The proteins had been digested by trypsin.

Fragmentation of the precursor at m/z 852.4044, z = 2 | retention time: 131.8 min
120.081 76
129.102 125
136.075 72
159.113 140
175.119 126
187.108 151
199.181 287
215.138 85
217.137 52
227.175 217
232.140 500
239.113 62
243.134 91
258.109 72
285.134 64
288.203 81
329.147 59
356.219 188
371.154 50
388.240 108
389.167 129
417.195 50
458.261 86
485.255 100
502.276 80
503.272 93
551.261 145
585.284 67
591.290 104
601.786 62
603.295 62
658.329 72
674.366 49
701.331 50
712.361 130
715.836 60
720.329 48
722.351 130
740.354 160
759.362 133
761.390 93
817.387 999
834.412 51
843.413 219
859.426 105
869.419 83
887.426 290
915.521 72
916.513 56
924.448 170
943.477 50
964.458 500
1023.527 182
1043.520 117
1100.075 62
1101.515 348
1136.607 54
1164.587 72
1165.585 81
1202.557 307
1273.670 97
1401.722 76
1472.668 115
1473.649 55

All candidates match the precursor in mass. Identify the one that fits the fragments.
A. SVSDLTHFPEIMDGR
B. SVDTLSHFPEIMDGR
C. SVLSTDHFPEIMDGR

A fits best. Tally of matched b and y ions: 19 for A, 14 for B and 14 for C.

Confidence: firm, 99%
Peak labels: 120.08 imm. F, 159.11 a2, 175.12 y1, 187.11 b2, 215.14 internal-LT, 232.14 y2, 239.11 internal-TH, 243.13 internal-EI, 285.13 internal-HF, 371.15 b4-H2O, 389.17 b4, 417.20 internal-SDLT, 551.26 y9^2, 585.28 b6-H2O, 591.29 y5, 601.79 y10^2, 603.30 b6, 658.33 y11^2, 712.36 a7, 715.84 y12^2, 720.33 y6, 722.35 b7-H2O, 740.35 b7, 759.36 y13^2, 817.39 y7, 843.41 precursor-H2O^2, 859.43 a8, 869.42 b8-H2O, 887.43 b8, 964.46 y8, 1101.52 y9, 1202.56 y10, 1472.67 b13